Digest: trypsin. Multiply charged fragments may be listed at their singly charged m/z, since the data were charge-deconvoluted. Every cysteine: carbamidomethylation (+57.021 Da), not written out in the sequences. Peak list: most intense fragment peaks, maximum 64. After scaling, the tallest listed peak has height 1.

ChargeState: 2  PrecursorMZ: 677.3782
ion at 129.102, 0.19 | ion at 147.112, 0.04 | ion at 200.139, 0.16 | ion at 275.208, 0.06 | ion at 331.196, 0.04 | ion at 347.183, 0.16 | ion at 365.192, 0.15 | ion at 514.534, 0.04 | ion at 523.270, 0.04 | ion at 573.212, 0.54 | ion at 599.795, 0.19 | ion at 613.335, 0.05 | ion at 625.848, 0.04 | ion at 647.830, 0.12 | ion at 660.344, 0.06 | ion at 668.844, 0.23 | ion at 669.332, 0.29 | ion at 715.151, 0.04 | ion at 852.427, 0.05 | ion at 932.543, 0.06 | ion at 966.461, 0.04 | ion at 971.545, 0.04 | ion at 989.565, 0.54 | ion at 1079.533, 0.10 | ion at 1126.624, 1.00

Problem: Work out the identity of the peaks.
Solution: 147.112 [y1], 275.208 [y2], 932.543 [y8], 989.565 [y9], 1126.624 [y10], 365.192 [b3], 523.270 [b5], 966.461 [b9], 1079.533 [b10], 129.102 [y1-H2O], 971.545 [y9-H2O], 347.183 [b3-H2O], 200.139 [a2]

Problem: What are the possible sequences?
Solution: NIHGTVSEQLKK
Assignment confidence: 0.99

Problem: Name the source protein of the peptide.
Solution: Calcium/calmodulin-dependent protein kinase type 1 (LOC118282113, A0A9R0DKQ8, Spodoptera frugiperda), residues 377 to 388; it is shared, with other genes numbering 2.

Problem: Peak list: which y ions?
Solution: y1, y2, y8, y9 and y10.

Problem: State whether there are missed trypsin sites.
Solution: After K11; 1 in total.